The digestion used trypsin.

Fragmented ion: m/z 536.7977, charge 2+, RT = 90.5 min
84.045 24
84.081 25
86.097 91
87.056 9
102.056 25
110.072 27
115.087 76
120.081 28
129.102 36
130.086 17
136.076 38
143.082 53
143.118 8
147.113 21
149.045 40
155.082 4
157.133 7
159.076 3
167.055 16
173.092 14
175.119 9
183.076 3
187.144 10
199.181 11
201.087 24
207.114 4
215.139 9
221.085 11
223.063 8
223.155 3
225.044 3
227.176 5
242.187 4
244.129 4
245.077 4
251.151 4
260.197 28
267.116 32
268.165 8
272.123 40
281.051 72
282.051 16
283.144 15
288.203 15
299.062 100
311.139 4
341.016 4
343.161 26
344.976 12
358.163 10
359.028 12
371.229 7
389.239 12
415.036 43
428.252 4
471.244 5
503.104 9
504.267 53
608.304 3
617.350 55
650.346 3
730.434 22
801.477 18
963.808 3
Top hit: AAEAIIN[Deamidated]ELK, very strong, 99%
Modifications: deamidation on N7
Theoretical neutral mass: 1071.5812 Da
Share of listed intensity explained: 50%
Cleavages seen: 8 of 9
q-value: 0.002
Protein: Chaperonin GroEL (groEL, P42383)
Position in protein: 122-131
Species: Helicobacter pylori
Precursor neutral mass: 1071.581 Da
Residues whose order the peaks leave open: none
Marked peaks:
ion	m/z
y1	147.11
y2	260.20
y3	389.24
y4	504.27
y5	617.35
y6	730.43
y7	801.48
b2	143.08
b3	272.12
b4	343.16
y1-18	129.10
y1-17	130.09
y2-18	242.19
y3-18	371.23
a2	115.09
a3	244.13
internal IN[Deamidated]E	358.16
internal IIN[Deamidated]E	471.24
imm E-18	84.05
imm K-17	84.08
imm L/I	86.10
imm E	102.06